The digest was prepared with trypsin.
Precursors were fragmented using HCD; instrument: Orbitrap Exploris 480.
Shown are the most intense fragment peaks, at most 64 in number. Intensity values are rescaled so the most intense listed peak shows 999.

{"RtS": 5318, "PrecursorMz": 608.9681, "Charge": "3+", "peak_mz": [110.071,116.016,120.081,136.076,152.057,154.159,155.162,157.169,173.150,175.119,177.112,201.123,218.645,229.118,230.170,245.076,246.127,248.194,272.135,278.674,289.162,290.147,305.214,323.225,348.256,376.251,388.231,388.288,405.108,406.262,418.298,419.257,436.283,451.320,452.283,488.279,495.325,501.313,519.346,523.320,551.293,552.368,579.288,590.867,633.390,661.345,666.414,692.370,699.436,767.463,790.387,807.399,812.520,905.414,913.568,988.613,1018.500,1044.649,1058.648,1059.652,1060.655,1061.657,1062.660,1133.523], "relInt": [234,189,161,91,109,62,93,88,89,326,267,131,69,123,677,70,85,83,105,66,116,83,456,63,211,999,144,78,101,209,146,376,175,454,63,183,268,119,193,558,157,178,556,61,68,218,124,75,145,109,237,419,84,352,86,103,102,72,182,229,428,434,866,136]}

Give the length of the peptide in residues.
A total of 12 residues.

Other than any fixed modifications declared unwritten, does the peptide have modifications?
Yes, a TMTpro tag on the N-terminus, carbamidomethylation on C2 and carbamidomethylation on C8.

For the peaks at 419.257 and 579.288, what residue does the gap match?
The gap equals 160.031 and corresponds to cysteine (C) with carbamidomethylation, which has a residue mass of 160.031.

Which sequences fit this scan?
(+304.21)-NC(+57.02)IDIDEC(+57.02)LVNR
Conf.: firm
Could also be: -

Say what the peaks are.
- b(2), 579.288
- tag ion, 305.214
- b(4), 807.399
- b(1), 419.257
- y(7), 905.414
- y(1), 175.119
- y(6), 790.387
- y(5), 661.345
- a(2), 551.293
- y(3), 388.231
- y(9), 1133.523
- y(4), 501.313
- y(2), 289.162
- y(2)-17, 272.135
- y(8), 1018.500
- int. DEC(+57.02), 405.108
- b(3), 692.370

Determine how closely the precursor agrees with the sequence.
That is an error of -0.3 ppm, since the calculated m/z is 608.9683.

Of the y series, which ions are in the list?
y1, y2, y3, y4, y5, y6, y7, y8 and y9.